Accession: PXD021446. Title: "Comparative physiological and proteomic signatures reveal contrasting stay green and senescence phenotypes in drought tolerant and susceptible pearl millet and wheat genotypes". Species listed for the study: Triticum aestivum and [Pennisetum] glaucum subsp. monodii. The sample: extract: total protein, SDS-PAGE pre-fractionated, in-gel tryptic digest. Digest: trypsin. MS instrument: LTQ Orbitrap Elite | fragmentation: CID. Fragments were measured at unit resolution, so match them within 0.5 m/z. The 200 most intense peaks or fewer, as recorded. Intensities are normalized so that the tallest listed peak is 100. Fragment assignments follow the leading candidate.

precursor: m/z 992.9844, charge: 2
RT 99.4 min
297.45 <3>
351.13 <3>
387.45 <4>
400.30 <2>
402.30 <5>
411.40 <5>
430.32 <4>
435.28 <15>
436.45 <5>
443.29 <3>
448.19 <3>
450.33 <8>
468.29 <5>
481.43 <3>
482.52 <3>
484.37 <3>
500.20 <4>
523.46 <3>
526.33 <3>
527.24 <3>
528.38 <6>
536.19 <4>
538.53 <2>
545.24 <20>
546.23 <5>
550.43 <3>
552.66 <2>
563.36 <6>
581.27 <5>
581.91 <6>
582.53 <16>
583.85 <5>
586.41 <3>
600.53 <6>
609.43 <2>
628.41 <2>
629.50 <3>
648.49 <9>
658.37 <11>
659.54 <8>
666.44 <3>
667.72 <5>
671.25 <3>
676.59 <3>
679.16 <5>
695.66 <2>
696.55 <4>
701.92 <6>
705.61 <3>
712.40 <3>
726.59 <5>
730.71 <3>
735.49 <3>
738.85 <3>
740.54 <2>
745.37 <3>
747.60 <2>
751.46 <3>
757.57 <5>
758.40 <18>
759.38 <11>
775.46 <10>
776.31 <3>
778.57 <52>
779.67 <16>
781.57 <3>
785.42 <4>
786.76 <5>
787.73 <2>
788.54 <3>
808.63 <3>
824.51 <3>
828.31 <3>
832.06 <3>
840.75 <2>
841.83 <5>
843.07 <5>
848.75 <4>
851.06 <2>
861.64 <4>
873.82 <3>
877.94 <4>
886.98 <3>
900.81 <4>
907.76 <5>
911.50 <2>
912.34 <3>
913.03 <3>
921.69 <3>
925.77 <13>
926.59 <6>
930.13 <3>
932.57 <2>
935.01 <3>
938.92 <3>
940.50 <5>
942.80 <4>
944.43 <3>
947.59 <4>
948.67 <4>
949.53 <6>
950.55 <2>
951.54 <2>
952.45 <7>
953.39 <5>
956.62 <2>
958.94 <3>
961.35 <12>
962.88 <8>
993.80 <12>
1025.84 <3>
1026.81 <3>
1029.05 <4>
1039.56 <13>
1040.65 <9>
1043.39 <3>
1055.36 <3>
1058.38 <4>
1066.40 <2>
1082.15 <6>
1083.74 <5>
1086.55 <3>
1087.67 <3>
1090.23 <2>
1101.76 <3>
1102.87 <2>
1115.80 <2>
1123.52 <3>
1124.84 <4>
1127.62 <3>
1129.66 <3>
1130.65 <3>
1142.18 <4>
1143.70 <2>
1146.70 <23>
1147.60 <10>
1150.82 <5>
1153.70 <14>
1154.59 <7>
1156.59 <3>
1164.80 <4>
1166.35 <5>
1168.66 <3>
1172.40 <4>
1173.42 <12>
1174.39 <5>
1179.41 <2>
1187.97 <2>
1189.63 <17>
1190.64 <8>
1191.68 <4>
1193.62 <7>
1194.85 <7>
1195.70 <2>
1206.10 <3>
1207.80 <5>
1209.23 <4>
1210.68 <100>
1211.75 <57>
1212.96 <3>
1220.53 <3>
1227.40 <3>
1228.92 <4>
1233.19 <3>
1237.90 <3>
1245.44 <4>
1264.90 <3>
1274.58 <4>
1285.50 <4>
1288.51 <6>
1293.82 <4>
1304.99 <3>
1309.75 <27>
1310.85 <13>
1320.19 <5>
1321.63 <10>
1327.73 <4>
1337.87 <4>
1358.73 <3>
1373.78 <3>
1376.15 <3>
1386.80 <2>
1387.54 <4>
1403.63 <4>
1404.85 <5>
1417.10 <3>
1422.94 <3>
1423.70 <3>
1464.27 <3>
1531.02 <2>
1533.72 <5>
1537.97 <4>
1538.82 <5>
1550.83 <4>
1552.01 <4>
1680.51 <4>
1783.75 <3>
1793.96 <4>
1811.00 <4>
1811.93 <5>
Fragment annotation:
b4-H2O 430.32
y3 435.28
y3 M+1 436.45
b4 448.19
b5-H2O 545.24
b5 563.36
y4 582.53
a6 648.49
b6-H2O 658.37
b7-NH3 758.40
b7-NH3 M+1 759.38
b7 775.46
b7 M+1 776.31
y6 778.57
y6 M+1 779.67
y7 925.77
y7 M+1 926.59
y8 1039.56
y8 M+1 1040.65
y9 1153.70
y9 M+1 1154.59
b11-H2O 1189.63
y10-NH3 1193.62
y10 1210.68
y10 M+1 1211.75
y11 1309.75
y11 M+1 1310.85
b13 1403.63
y12 1422.94
b14-NH3 1533.72
b14 1550.83
b14 M+1 1552.01
b16 1811.00
Peptide: EGNFDLVGNNM[Oxidation]PVFFIR, 0.99
Modifications: oxidation on M11; Formula: C90H133N23O26S; Calculated monoisotopic mass: 1983.9513 Da; Error: +1.5 ppm; Bond coverage: 11 of 16; Order taken from the database: E1-F4, P12-V13, F15-I16